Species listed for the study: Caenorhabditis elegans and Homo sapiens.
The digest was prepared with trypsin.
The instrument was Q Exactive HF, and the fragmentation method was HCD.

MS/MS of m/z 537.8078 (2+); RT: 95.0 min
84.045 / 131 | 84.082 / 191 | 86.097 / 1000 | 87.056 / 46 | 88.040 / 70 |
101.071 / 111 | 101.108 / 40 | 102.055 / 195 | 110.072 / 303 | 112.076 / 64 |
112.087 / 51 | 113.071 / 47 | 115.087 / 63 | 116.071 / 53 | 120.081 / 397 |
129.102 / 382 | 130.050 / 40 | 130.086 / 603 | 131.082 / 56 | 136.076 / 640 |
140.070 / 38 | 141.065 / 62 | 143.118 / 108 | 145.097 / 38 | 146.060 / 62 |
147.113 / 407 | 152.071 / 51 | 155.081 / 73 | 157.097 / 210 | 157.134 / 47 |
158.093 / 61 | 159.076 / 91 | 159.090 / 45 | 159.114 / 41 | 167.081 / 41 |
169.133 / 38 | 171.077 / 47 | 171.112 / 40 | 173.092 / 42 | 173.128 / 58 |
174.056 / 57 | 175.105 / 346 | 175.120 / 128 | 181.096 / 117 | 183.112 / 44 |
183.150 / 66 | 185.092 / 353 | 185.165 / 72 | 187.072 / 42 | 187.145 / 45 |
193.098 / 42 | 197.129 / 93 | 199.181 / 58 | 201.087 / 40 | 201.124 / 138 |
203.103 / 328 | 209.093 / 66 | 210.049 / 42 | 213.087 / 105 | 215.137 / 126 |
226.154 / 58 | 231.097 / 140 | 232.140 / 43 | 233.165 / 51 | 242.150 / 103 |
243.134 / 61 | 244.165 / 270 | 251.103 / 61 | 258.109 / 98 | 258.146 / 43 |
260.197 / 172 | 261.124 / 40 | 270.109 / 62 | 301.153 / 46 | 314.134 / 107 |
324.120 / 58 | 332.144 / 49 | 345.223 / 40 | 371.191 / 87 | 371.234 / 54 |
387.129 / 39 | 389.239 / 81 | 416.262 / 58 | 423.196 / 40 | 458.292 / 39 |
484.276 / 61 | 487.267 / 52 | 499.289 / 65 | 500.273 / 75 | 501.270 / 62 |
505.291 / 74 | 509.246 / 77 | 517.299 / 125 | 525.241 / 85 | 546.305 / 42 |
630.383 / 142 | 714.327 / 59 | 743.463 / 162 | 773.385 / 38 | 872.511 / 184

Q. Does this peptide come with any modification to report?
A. No, none.

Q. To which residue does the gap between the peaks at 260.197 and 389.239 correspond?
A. The two peaks differ by 129.042; this matches glutamate (E), residue mass 129.043.

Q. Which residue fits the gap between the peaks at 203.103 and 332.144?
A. The separation is 129.041, consistent with glutamate (E) at residue mass 129.043.

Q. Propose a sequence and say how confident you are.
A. TTELLQELK - 0.99

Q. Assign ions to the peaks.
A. 147.113 (y1) | 260.197 (y2) | 389.239 (y3) | 517.299 (y4) | 630.383 (y5) | 743.463 (y6) | 872.511 (y7) | 203.103 (b2) | 332.144 (b3) | 129.102 (y1-H2O) | 130.086 (y1-NH3) | 371.234 (y3-H2O) | 499.289 (y4-H2O) | 500.273 (y4-NH3) | 185.092 (b2-H2O) | 314.134 (b3-H2O) | 175.105 (a2) | 371.191 (internal-LQE) | 484.276 (internal-ELLQ) | 84.045 (imm(E-H2O)) | 84.082 (imm(K-NH3)) | 86.097 (imm(L/I)) | 101.071 (imm(Q)) | 101.108 (imm(K)) | 102.055 (imm(E))

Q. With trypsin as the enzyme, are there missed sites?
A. No.

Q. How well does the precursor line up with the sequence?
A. The calculated m/z comes out at 537.8057, for an error of +3.9 ppm.